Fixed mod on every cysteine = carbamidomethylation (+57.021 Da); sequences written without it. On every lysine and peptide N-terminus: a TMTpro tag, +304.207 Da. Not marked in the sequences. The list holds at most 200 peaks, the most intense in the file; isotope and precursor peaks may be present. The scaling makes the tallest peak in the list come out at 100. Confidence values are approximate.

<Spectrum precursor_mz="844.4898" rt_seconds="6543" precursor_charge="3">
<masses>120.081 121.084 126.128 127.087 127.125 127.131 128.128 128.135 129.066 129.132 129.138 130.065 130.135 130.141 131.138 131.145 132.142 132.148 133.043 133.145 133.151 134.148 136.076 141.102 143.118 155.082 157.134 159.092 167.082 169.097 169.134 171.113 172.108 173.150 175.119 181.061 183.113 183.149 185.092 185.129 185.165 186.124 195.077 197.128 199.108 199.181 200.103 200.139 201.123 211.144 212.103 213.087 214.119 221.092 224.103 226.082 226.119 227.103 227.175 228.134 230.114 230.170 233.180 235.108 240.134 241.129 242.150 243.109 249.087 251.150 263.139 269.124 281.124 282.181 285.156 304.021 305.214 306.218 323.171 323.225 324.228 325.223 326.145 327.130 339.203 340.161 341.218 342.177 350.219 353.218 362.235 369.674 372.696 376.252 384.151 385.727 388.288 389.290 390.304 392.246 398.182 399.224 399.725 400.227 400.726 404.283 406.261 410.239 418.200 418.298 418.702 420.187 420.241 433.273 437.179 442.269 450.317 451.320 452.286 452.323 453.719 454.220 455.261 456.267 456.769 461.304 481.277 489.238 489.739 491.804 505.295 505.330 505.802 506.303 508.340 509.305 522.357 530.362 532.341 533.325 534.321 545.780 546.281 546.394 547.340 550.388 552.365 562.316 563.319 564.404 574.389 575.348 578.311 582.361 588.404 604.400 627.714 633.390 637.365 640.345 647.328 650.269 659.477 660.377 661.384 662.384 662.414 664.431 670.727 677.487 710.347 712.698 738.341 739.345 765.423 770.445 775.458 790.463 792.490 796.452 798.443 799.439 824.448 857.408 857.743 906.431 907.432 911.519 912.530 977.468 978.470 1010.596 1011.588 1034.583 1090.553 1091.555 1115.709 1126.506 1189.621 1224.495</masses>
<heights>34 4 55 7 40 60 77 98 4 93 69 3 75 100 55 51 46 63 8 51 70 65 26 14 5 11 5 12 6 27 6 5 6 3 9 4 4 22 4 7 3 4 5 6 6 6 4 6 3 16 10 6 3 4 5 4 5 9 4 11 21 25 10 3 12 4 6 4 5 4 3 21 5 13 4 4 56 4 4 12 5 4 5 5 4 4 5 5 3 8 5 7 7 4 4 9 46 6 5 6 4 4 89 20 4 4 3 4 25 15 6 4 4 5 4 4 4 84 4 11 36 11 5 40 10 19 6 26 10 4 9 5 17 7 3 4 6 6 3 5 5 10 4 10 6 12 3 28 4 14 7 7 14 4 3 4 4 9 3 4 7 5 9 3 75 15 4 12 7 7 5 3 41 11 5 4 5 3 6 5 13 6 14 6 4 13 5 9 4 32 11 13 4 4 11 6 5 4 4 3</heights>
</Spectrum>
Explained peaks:
| m/z | ion |
|---|---|
| 230.114 | y2 +PN |
| 662.414 | y3 +K |
| 1115.709 | y7 |
| 392.246 | b1 +S |
| 578.311 | b3 +GE |
| 738.341 | b4 +C |
| 906.431 | b6 +PA |
| 977.468 | b7 +A |
| 1090.553 | b8 +I |
| 1189.621 | b9 +V |
| 212.103 | y2-H2O |
| 213.087 | y2-NH3 |
| 710.347 | a4 |
| 133.043 | imm C(cam) |
| 305.214 | cleaved tag |
| 126.128 | reporter ion |
| 127.125 | reporter ion |
| 127.131 | reporter ion |
| 128.128 | reporter ion |
| 128.135 | reporter ion |
| 129.132 | reporter ion |
| 129.138 | reporter ion |
| 130.135 | reporter ion |
| 130.141 | reporter ion |
| 131.138 | reporter ion |
| 131.145 | reporter ion |
| 132.142 | reporter ion |
| 132.148 | reporter ion |
| 133.145 | reporter ion |
| 133.151 | reporter ion |
| 134.148 | reporter ion |
| 306.218 | cleaved tag M+1 |
| 739.345 | b4 M+1 |
| 907.432 | b6 M+1 |
| 978.470 | b7 M+1 |
| 1091.555 | b8 M+1 |
Plausible peptides:
1. SGECPAAIVGGINLLLKPN [90%]
Modifications: only the fixed ones
Calculated mass: 2530.4438 Da
Intensity explained: 46%
Cleavages seen: 10 of 18
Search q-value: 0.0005
Source protein: Fatty acid synthase (Fasn, P12785)
Cleavage: one end was not made by the enzyme

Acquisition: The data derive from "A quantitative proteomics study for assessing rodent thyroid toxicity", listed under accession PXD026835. Sample: Rattus norvegicus. Tissue lysed in RIPA buffer with inhibitors; SP3 digestion with trypsin; TMTpro 16-plex labelling; two fractions; nano-LC (UltiMate 3000, NanoMate ESI) on Q Exactive HF, top-15 data-dependent acquisition. The sample: strain: Wistar (RjHan:WI), male; material: liver; fraction: 2. The proteins had been digested by trypsin. Mass spectrometer: Q Exactive HF. Fragmentation method: HCD.